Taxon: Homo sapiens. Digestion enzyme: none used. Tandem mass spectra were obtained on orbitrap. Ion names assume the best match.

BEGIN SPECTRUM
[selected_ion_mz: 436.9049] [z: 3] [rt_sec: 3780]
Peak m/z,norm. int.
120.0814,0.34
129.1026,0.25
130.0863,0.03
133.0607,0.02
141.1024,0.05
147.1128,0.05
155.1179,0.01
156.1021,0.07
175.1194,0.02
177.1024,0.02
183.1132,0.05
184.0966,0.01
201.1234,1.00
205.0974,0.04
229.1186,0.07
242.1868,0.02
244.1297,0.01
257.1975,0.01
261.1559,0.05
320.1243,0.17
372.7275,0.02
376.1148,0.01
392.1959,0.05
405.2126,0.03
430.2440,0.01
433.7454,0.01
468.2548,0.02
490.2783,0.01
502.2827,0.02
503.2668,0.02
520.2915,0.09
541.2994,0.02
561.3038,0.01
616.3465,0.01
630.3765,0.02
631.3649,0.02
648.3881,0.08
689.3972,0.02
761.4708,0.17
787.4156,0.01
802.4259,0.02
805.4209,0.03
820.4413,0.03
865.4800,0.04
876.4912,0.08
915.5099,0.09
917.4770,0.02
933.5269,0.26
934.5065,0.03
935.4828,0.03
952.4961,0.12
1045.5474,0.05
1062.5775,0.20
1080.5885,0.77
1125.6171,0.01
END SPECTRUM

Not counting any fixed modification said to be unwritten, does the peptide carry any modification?
None to report.

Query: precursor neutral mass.
1307.693 Da, where the mass equals 3 times (m/z − 1.00728).

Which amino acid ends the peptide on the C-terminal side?
Residue: lysine (K).

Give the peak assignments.
147.11 -> y_1 +K | 261.16 -> y_2 +N | 392.20 -> y_3 +M | 520.29 -> y_4 +K | 648.39 -> y_5 +K | 761.47 -> y_6 +L | 876.49 -> y_7 +D | 933.53 -> y_8 +G | 1080.59 -> y_9 +F | 229.12 -> b_2 +DI | 129.10 -> y_1-18 | 130.09 -> y_1-17 | 244.13 -> y_2-17 | 502.28 -> y_4-18 | 503.27 -> y_4-17 | 631.36 -> y_5-17 | 372.73 -> y_6-17(2+) | 430.24 -> y_7-17(2+) | 915.51 -> y_8-18 | 1062.58 -> y_9-18 | 201.12 -> a_2 | 177.10 -> int. FG-28 | 205.10 -> int. FG | 242.19 -> int. LK | 257.20 -> int. KK | 320.12 -> int. FGD | 120.08 -> imm(F)

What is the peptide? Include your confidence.
DIFGDLKKMNK
Match confidence: 99%

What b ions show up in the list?
b2.

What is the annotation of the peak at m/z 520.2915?
The ion y_4 gives the peak at m/z 520.2915; it corresponds to the last 4 residues (KMNK), charge 1+.